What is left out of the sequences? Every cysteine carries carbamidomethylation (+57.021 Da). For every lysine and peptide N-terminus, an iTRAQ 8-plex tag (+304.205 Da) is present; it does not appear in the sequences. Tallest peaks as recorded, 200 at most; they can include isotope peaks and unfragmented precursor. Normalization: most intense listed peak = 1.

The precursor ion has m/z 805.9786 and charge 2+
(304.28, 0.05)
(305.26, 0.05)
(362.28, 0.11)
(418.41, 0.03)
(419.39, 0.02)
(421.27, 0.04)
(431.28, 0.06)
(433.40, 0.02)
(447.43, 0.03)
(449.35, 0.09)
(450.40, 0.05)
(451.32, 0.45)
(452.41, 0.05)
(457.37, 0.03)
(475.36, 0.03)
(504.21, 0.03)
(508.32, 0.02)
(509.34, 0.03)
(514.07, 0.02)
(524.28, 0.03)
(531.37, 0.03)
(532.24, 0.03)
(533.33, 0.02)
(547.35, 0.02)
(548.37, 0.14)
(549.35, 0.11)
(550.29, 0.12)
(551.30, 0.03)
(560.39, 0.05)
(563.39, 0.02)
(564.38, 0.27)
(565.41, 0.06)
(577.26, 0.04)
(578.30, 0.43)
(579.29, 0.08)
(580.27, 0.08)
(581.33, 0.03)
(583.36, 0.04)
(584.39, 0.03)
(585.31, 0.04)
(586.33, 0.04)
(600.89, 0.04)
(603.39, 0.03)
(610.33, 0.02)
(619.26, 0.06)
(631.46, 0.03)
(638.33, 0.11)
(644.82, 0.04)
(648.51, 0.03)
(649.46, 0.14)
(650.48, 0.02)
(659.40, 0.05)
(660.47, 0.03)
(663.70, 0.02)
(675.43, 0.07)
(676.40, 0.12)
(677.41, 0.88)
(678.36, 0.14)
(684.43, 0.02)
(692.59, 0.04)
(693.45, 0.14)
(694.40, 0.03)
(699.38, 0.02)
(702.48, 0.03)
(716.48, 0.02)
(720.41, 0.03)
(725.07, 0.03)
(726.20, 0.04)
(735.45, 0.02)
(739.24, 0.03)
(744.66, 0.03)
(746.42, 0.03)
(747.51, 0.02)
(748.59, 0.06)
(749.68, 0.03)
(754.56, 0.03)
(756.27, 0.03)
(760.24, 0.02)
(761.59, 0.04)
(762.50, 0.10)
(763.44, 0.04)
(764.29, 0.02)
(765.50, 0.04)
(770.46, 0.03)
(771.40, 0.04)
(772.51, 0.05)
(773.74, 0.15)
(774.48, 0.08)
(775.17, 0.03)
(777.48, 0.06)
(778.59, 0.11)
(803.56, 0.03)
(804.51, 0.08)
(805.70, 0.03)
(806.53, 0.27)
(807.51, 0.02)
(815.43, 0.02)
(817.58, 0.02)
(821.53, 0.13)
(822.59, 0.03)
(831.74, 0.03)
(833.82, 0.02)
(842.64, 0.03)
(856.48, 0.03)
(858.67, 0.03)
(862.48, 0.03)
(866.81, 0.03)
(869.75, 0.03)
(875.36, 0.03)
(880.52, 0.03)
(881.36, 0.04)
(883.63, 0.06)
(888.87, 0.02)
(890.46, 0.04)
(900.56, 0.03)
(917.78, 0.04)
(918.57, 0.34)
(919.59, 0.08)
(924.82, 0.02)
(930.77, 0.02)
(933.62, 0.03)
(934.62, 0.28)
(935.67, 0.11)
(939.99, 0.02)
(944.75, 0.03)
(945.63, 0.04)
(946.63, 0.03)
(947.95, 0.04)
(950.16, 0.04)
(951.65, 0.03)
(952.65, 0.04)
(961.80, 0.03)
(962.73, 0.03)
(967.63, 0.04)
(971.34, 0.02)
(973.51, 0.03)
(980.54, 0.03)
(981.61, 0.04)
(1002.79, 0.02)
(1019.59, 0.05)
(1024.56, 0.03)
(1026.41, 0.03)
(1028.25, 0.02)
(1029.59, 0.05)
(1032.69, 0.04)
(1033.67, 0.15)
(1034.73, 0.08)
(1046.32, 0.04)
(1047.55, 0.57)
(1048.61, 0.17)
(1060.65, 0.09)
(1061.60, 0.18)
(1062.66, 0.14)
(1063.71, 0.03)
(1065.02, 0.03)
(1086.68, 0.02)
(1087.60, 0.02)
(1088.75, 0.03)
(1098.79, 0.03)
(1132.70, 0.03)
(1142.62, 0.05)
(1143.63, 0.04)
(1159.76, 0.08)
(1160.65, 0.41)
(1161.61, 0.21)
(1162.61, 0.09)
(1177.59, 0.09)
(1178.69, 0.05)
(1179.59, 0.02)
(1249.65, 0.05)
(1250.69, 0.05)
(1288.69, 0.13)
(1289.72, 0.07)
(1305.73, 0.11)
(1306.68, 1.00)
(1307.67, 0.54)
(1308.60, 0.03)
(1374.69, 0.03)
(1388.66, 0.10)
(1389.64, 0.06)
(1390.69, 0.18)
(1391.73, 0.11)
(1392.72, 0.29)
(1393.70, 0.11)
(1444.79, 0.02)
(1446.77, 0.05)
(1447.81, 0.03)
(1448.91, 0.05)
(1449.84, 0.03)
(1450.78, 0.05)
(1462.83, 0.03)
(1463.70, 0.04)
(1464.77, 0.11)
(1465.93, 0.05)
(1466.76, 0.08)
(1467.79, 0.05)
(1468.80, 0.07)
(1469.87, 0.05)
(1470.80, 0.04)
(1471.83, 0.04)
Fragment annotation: y1+ +K = 451.32, y2+ +I = 564.38, y3+ +E = 693.45, y4+ +Q = 821.53, y5+ +I = 934.62, y6+ +V = 1033.67, b1+ +G = 362.28, b2+ +S = 449.35, b3+ +E = 578.30, b4+ +V = 677.41, b6+ +IQ = 918.57, b7+ +E = 1047.55, b8+ +I = 1160.65, y3-H2O+ = 675.43, y3-NH3+ = 676.40, b2-H2O+ = 431.28, b3-H2O+ = 560.39, b4-H2O+ = 659.40, b5-H2O+ = 772.51, b6-H2O+ = 900.56, b7-H2O+ = 1029.59, b8-H2O+ = 1142.62, a2+ = 421.27, a3+ = 550.29, a5+ = 762.50, y1+ iso1 = 452.41, y2+ iso1 = 565.41, b3+ iso1 = 579.29, b4+ iso1 = 678.36, y3+ iso1 = 694.40, y4+ iso1 = 822.59, b6+ iso1 = 919.59, y5+ iso1 = 935.67, y6+ iso1 = 1034.73, b7+ iso1 = 1048.61, b8+ iso1 = 1161.61
Putative peptide: GSEVIQEIK
P(correct): 0.99
Alternatives: nothing close
Elemental formula: C57[13C]14H123N17[15N]2O22
Error: -4.6 ppm
Bonds covered: 8 of 8
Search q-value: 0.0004
From protein: Ro60, Y RNA binding protein (Ro60, A0ABK0LK12)
Stretches of unproven order: none

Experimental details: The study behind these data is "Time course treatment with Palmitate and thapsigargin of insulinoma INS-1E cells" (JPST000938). The sample was taken from Rattus rattus. Recorded for this sample: material: INS-1E insulinoma cells; strain: INS-1E. Peptides were produced with trypsin as the protease. The mass spectrometer used was LTQ Orbitrap Velos, with CID as the fragmentation method. MS2 resolution: low (0.5 m/z tolerance).